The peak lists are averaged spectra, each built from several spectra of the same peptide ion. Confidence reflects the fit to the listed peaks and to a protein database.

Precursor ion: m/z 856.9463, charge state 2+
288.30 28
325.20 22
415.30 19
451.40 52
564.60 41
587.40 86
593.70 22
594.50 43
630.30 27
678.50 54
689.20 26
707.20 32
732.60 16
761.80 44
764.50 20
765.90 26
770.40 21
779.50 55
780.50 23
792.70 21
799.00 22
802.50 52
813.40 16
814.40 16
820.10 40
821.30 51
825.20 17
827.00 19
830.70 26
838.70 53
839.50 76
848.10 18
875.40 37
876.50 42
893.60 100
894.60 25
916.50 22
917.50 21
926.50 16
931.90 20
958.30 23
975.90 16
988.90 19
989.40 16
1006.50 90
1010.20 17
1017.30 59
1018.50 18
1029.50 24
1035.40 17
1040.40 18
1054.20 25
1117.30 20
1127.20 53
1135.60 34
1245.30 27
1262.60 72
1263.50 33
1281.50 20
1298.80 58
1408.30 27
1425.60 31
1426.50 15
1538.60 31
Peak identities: 288.30 y2; 451.40 y3; 564.60 y4; 678.50 y5; 779.50 y6; 893.60 y7; 1006.50 y8; 1135.60 y9; 1298.80 y10; 415.30 b4; 707.20 b6; 1035.40 b9; 1262.60 b11; 1425.60 b12; 1538.60 b13; 689.20 b6-H2O; 916.50 b8-H2O; 848.10 precursor-H2O++; 780.50 y6 iso1; 894.60 y7 iso1; 1263.50 b11 iso1; 1426.50 b12 iso1
Interpretation: TALEYELNTNLYLR (99%)
Mods: none
Theoretical neutral mass: 1711.8781 Da
Residues the ladder does not order: T1-E4

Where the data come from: Biological source: Schizosaccharomyces pombe. Fragmentation was carried out by CID. The fragment scans are low resolution (about ±0.5 m/z).